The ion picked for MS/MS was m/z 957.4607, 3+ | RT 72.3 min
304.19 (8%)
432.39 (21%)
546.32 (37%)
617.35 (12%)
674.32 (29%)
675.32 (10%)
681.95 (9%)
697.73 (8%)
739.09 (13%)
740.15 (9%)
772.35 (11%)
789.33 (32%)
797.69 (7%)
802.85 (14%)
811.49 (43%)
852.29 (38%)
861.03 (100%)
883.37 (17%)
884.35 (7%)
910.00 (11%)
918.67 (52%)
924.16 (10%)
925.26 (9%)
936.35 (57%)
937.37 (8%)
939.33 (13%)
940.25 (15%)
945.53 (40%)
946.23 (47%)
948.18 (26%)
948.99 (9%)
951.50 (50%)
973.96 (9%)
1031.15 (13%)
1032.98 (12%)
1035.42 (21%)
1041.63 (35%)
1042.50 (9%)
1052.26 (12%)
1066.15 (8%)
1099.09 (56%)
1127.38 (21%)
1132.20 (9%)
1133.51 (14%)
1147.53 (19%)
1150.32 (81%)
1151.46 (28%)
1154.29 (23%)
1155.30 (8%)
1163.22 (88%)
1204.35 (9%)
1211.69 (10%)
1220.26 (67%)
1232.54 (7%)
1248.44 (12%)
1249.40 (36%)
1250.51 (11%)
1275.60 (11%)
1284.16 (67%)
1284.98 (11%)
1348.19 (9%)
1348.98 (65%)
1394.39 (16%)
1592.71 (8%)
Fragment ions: y2 (304.19) | y4 (432.39) | y5 (546.32) | y6 (617.35) | y7 (674.32) | y8 (789.33) | y9 (936.35) | y10 (1035.42) | y11 (1150.32) | y12 (1249.40) | y13^2 (681.95) | y14^2 (739.09) | y16^2 (852.29) | y18^2 (973.96) | y20^2 (1066.15) | y21^2 (1147.53) | y22^2 (1204.35) | b12^2 (697.73) | b15^2 (861.03) | b16^2 (918.67) | b18^2 (1041.63) | b19^2 (1099.09) | b20^2 (1127.38) | b21^2 (1163.22) | b22^2 (1220.26) | b23^2 (1248.44) | b24^2 (1284.16) | b25^2 (1348.98) | y8-17 (772.35) | y11-17 (1133.51) | y12-17 (1232.54) | y22-17^3 (797.69) | b21-18^2 (1154.29) | b14^2 or b7 (811.49) | parent-18^3 (951.50) | y7 isotope (675.32) | y9 isotope (937.37) | y11 isotope (1151.46) | y12 isotope (1250.51)
ID: SFNDLYALKDQVNLVDVM(+15.99)DGANGAER
Match probability: 99%
Alternatives: -
Elemental formula: C122H192N34O44S
Calculated monoisotopic mass: 2869.3552 Da
Precursor mass error: +1.8 ppm
Explained intensity: 78%
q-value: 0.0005
From protein: Glucose-6-phosphate isomerase (pgi, A0A1M5WR47)

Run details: Conditions of this sample: medium: YCFA medium. The protease here was trypsin. Ions fragmented via CID. The fragment scans are low resolution (about ±0.5 m/z).